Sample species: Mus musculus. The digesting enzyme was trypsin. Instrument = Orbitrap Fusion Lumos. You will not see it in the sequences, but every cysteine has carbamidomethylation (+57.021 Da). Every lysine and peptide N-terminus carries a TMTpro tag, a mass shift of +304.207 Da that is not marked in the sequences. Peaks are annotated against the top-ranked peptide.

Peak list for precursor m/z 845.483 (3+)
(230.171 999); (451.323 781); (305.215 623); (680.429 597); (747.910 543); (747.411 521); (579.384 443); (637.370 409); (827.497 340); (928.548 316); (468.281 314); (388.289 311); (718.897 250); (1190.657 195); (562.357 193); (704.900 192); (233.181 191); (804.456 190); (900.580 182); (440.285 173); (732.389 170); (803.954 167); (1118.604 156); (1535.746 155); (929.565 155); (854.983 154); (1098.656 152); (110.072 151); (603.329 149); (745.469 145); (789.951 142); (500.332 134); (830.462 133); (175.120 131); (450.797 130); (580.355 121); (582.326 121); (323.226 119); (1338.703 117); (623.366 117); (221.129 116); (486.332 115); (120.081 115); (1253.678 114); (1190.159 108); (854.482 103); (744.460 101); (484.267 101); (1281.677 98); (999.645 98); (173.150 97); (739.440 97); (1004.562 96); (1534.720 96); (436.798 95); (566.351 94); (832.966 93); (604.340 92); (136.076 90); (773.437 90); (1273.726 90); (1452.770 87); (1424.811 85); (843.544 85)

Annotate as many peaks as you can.
451.32 y1, 579.38 y2, 680.43 y3, 827.50 y4, 928.55 y5, 1098.66 y7, 468.28 b1, 900.58 b2, 450.80 b2++, 999.65 b3, 500.33 b3++, 580.36 b4++, 1273.73 b5, 637.37 b5++, 718.90 b6++, 747.41 b7++, 803.95 b8++, 854.48 b9++, 562.36 y2-NH3, 440.29 a1, 120.08 immonium F, 136.08 immonium Y, 305.22 whole tag, 747.91 b7++ M+1, 804.46 b8++ M+1, 854.98 b9++ M+1

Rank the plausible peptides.
YKVCNYGLTFTQK [99%]

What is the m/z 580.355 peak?
At m/z 580.355 the ion is b4++, which denotes the first 4 residues (YKVC), charge 2+.

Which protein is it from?
Non-selective voltage-gated ion channel VDAC3 (Vdac3, Q60931), residues 62 to 74.

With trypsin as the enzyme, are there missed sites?
Missed after K2; count 1.